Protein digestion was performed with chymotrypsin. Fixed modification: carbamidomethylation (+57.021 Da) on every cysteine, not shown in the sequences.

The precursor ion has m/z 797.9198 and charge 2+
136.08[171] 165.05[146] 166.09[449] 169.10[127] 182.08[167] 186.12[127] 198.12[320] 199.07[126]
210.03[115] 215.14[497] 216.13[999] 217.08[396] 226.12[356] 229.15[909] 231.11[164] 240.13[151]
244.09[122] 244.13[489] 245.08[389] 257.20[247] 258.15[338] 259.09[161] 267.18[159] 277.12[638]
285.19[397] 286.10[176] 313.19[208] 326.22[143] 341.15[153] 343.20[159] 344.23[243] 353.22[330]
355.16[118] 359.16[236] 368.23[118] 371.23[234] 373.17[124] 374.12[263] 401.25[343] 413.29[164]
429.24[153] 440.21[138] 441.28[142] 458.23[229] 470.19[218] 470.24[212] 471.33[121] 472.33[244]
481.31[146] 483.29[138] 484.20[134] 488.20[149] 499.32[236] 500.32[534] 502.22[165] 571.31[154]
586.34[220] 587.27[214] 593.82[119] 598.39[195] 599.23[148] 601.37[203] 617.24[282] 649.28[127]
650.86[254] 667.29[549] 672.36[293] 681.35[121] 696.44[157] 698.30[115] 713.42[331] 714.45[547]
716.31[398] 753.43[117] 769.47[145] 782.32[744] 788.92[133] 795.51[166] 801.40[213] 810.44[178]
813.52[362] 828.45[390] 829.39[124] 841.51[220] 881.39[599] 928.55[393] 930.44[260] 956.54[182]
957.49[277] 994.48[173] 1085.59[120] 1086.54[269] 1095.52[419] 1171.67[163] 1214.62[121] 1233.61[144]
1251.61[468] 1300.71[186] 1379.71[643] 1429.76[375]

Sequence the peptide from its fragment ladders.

The 2+ precursor ion, m/z 797.9198, has neutral mass 1593.825 Da.

The y ions, taken from the C-terminus, build up from water plus a proton (19.018):
y1 166.09: +147.07 = F
y? 667.29: +501.20 = a gap, not read here
y? 782.32: +115.03 = D
y? 881.39: +99.07 = V
y? 994.48: +113.09 = L/I
y? 1095.52: +101.04 = T
y? 1251.61: +156.09 = a gap that fits R, or G + V (order open)
y? 1379.71: +128.10 = K
From the last y ion to the intact peptide (MH+): 215.12 = a gap that fits K + S (order open)

Stepping through the b ions from the N-terminus, beginning from a proton (1.007):
b2 216.13: +215.12 = a gap that fits K + S (order open)
b3 344.23: +128.10 = K
b4 401.25: +57.02 = G
b5 500.32: +99.07 = V
b6 601.37: +101.05 = T
b7 714.45: +113.08 = L/I
b8 813.52: +99.07 = V
b9 928.55: +115.03 = D
b11 1171.67: +243.12 = a gap that fits D + K, or G + W, or R + S (order open)
b12 1300.71: +129.04 = E
b13 1429.76: +129.05 = E
Last b ion to whole peptide (MH+, less water): 147.06 = F

Sequence with mass gaps: [215.12]KGVTLVD[243.12]EEF. L = Leu or Ile.

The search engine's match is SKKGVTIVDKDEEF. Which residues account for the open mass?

SK accounts for the 215.12 gap (calc. 215.127).
KD accounts for the 243.12 gap (calc. 243.122).
Calculated mass 1593.825 Da; observed 1593.825 Da.

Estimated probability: 0.99
Peak labels: 166.09 is y1, 186.12 is KG internal, 198.12 is b2-H2O, 215.14 is TI internal, 216.13 is b2, 217.08 is DE-CO internal, 240.13 is GVT-H2O internal, 244.13 is DK internal, 245.08 is DE internal, 257.20 is KK internal, 258.15 is GVT internal, 259.09 is EE internal, 277.12 is y2-H2O, 285.19 is KGV internal, 326.22 is b3-H2O, 343.20 is VDK internal, 344.23 is b3, 355.16 is KDE-H2O internal, 359.16 is DKD internal, 371.23 is GVTI internal, 373.17 is KDE internal, 374.12 is DEE internal, 401.25 is b4, 413.29 is KKGV internal, 429.24 is TIVD internal, 458.23 is VDKD internal, 472.33 is a5, 483.29 is b5-NH3, 488.20 is DKDE internal, 500.32 is b5, 502.22 is KDEE internal, 586.34 is b11²⁺, 601.37 is b6, 649.28 is y5-H2O, 650.86 is b12²⁺, 667.29 is y5, 681.35 is y12-H2O²⁺, 696.44 is b7-H2O, 714.45 is b7, 782.32 is y6, 788.92 is precursor-H2O²⁺, 795.51 is b8-H2O, 813.52 is b8, 881.39 is y7, 928.55 is b9, 994.48 is y8, 1095.52 is y9, 1171.67 is b11, 1233.61 is y11-H2O, 1251.61 is y11, 1300.71 is b12, 1379.71 is y12, 1429.76 is b13